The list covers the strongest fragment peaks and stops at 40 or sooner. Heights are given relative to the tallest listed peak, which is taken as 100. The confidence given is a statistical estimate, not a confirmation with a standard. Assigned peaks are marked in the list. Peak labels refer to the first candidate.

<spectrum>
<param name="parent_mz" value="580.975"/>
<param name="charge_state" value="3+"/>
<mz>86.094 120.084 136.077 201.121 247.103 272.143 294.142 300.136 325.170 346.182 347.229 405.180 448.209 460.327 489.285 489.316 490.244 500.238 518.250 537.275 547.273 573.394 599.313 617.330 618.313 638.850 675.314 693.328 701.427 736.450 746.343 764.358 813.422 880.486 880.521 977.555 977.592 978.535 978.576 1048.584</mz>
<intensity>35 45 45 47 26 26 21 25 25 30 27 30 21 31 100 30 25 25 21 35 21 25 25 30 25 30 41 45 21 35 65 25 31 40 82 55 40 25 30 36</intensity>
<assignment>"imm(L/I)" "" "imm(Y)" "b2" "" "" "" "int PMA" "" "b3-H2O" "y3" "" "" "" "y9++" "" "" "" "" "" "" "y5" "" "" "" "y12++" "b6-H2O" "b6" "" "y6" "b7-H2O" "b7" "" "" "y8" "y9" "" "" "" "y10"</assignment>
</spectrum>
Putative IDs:
  VTYTPMAPGSYLISIK | 0.99
Formula: C81H129N17O23S | Backbone bonds with an ion: 8 of 15 | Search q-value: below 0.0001 | From protein: Filamin-A (FLNA, P21333) | Neutral mass: 1739.903 Da | Order not fixed by the main ion series: V1-T2, Y3-T4, P5-M6, G9-S10, S14-K16

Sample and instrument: Biological source: Homo sapiens. Sample conditions: strain: induced pluripotent stem cell line 606A1, passage 46; material: cell lysate. Enzyme: trypsin. Instrument | TripleTOF 5600.